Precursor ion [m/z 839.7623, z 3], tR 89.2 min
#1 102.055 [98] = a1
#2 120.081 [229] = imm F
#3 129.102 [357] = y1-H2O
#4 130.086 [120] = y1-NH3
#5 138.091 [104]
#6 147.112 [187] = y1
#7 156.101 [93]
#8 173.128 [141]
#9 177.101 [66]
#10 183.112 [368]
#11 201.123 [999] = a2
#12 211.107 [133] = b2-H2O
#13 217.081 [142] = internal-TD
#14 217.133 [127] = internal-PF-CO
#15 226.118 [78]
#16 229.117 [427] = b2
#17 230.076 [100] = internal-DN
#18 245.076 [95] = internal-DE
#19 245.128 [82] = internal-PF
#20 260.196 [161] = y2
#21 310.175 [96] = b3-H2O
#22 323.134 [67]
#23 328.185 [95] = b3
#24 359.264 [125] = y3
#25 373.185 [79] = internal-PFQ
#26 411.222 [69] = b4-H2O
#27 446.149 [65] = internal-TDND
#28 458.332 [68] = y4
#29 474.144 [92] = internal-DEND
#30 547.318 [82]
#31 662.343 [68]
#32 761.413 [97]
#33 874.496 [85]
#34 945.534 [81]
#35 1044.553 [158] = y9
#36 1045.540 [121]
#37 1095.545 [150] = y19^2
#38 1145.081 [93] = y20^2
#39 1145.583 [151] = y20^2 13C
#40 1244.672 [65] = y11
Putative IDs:
1) EVVTDNDKPFQSLDENDIVVLK - 90%
PTMs: none; Theoretical neutral mass: 2516.2646 Da; Mass error: +0.2 ppm; Explained intensity: 76%; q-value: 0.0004; Taxon: Brugia malayi; Measured neutral mass: 2516.265 Da; Residues the ladder does not order: E1-V2, T4-Q11, S12-L13, D14-I18

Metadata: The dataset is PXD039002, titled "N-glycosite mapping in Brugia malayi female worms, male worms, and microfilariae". The analysed material came from Brugia malayi. Proteolysis was carried out with trypsin. Tandem mass spectra were obtained on Q Exactive by means of HCD fragmentation.